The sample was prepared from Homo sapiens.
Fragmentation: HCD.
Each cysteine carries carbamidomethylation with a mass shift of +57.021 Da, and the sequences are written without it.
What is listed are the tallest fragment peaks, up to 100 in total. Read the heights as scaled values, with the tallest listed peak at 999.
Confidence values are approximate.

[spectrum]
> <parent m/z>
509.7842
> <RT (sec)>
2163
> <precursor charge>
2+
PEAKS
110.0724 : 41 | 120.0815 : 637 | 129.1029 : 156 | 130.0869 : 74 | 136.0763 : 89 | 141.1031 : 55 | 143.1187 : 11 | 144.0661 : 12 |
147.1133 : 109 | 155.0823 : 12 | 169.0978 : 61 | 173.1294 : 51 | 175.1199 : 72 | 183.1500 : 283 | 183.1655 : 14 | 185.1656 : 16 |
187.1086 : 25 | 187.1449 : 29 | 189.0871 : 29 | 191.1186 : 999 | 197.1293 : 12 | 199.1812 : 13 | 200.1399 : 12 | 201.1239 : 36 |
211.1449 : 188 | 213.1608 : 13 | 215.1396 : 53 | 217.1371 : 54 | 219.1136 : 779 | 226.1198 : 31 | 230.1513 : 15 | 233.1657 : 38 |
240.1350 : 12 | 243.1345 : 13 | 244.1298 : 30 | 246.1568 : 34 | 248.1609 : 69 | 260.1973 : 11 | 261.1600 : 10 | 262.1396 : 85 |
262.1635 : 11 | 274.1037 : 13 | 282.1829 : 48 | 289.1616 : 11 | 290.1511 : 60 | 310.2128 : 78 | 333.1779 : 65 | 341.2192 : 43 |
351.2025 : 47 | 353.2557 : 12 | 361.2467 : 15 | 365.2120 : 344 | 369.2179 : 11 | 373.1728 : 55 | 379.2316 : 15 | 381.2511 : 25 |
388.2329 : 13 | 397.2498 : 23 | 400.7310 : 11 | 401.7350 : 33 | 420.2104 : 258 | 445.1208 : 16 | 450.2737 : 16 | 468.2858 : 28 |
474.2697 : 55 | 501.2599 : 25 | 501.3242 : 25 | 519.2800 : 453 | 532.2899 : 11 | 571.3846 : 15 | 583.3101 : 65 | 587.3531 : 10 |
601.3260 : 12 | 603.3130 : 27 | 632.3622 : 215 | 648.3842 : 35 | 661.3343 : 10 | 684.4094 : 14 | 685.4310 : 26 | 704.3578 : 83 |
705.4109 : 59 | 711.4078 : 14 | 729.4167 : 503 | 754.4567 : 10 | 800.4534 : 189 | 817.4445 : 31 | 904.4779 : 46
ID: AFAPIVSADK
Match probability: 99%
Modifications: none | Chemical formula: C47H75N11O14 | Precursor error: +4.3 ppm | Explained intensity: 80% | Taxon: Homo sapiens | Neutral mass: 1017.554 Da
Matched peaks:
147.11 y1
262.14 y2
333.18 y3
420.21 y4
519.28 y5
632.36 y6
729.42 y7
365.21 y7++
800.45 y8
400.73 y8++
474.27 y9++
219.11 b2
290.15 b3
129.10 y1-H2O
130.09 y1-NH3
244.13 y2-H2O
711.41 y7-H2O
191.12 a2
141.10 int(AP-CO)
169.10 int(AP)
183.15 int(PI-CO)
185.17 int(IV-CO)
187.11 int(VS)
211.14 int(PI)
213.16 int(IV)
274.10 int(SAD)
282.18 int(API)
310.21 int(PIV)
373.17 int(VSAD)
381.25 int(APIV)
468.29 int(PIVSA)
583.31 int(PIVSAD)
120.08 imm(F)